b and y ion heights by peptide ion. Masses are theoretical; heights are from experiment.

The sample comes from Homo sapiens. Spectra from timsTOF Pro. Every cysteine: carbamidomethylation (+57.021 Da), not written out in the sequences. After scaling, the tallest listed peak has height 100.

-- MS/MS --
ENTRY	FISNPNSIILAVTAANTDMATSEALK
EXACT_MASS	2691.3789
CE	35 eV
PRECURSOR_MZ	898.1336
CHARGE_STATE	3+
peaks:
x=331.234 y=83 <y3+>
x=462.235 y=64 <b4+>
x=626.298 y=100 <y12++>
x=648.356 y=45 <y6+>
x=719.393 y=77 <y7+>
x=850.434 y=76 <y8+>
x=873.446 y=31 <b8+>
x=965.461 y=71 <y9+>
x=1066.509 y=36 <y10+>
x=1067.557 y=38 <y21++>
x=1180.551 y=54 <y11+>
x=1251.589 y=41 <y12+>
x=1322.626 y=97 <y13+>

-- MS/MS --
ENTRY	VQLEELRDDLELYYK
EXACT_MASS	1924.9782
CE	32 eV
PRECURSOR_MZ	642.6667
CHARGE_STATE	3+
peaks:
x=310.176 y=66 <y2+>
x=341.218 y=100 <b3+>
x=586.324 y=74 <y4+>
x=664.348 y=69 <y10++>
x=715.366 y=64 <y5+>
x=793.391 y=77 <y12++>
x=849.933 y=92 <y13++>
x=913.962 y=99 <y14++>

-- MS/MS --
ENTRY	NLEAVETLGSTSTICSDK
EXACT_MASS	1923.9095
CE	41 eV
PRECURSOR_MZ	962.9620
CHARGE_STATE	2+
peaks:
x=228.134 y=12 <b2+>
x=349.172 y=20 <y3+>
x=357.177 y=40 <b3+>
x=428.214 y=12 <b4+>
x=509.202 y=50 <y4+>
x=527.282 y=27 <b5+>
x=622.286 y=22 <y5+>
x=656.325 y=42 <b6+>
x=723.334 y=14 <y6+>
x=757.373 y=25 <b7+>
x=810.366 y=15 <y7+>
x=870.457 y=39 <b8+>
x=911.414 y=16 <y8+>
x=927.478 y=17 <b9+>
x=998.446 y=56 <y9+>
x=1014.510 y=11 <b10+>
x=1055.467 y=100 <y10+>
x=1115.558 y=8 <b11+>
x=1168.551 y=30 <y11+>
x=1202.590 y=4 <b12+>
x=1269.599 y=7 <y12+>
x=1398.642 y=23 <y13+>
x=1416.722 y=5 <b14+>
x=1497.710 y=6 <y14+>
x=1568.747 y=7 <y15+>
x=1576.752 y=3 <b15+>
x=1697.790 y=2 <y16+>

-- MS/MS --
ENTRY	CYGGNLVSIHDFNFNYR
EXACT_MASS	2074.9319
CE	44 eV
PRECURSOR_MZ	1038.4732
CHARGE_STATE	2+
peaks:
x=552.187 y=100 <b5+>
x=665.271 y=56 <b6+>
x=851.372 y=62 <b8+>
x=860.405 y=40 <y6+>
x=964.456 y=71 <b9+>
x=975.432 y=51 <y7+>
x=1101.515 y=7 <b10+>
x=1112.491 y=71 <y8+>
x=1216.542 y=67 <b11+>
x=1225.575 y=32 <y9+>